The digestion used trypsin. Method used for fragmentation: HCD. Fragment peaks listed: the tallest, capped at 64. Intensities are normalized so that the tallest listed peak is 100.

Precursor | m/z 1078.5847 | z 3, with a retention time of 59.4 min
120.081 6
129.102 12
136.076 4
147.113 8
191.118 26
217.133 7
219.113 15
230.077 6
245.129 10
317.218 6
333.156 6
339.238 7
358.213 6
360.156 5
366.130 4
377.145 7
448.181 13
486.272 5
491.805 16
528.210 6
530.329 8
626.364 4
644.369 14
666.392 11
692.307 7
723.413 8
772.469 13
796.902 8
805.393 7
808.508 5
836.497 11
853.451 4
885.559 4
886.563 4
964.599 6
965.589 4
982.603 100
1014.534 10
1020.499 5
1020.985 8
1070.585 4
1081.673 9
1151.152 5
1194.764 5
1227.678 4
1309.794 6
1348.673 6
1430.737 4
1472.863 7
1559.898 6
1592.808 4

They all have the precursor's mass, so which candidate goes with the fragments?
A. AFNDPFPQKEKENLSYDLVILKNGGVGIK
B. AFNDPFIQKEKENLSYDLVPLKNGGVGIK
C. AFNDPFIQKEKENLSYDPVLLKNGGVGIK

B fits best. b and y ions that find a matching peak: 10 for A, 20 for B and 17 for C.

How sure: 90%
Annotation: 147.11 = y1, 317.22 = y3, 530.33 = y6, 644.37 = y7, 772.47 = y8, 885.56 = y9, 982.60 = y10, 491.81 = y10(2+), 1081.67 = y11, 1194.76 = y12, 1309.79 = y13, 1472.86 = y14, 1559.90 = y15, 1151.15 = y21(2+), 219.11 = b2, 333.16 = b3, 448.18 = b4, 692.31 = b6, 805.39 = b7, 1020.50 = b17(2+), 129.10 = y1-H2O, 965.59 = y10-NH3, 528.21 = b5-NH3, 191.12 = a2, 217.13 = internal PF-CO, 230.08 = internal ND, 245.13 = internal PF, 339.24 = internal PLK, 358.21 = internal PFI, 360.16 = internal DPF, 366.13 = internal SYD, 377.15 = internal FND, 486.27 = internal PFIQ, 120.08 = immonium F, 136.08 = immonium Y, 886.56 = y9 iso1